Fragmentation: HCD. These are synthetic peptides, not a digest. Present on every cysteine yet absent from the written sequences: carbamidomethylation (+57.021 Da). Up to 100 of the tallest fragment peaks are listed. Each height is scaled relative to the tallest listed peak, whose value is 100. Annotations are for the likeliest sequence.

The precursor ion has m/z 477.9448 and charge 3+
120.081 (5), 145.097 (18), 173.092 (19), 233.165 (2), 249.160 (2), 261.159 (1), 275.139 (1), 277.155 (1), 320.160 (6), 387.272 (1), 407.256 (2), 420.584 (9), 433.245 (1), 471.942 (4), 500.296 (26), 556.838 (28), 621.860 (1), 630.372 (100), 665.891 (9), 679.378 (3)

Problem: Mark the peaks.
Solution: 120.081 = Imm-F, 145.097 = a2, 173.092 = b2, 233.165 = int(FL-CO), 261.159 = int(FL), 320.160 = b3, 387.272 = y3, 407.256 = y7++, 420.584 = y10+++, 433.245 = b4, 471.942 = precursor-H2O+++, 500.296 = y8++, 556.838 = y9++, 621.860 = y10-NH3++, 630.372 = y10++, 665.891 = y11++

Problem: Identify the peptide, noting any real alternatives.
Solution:
1. TAFLWRGNVVLR (very high, 99%)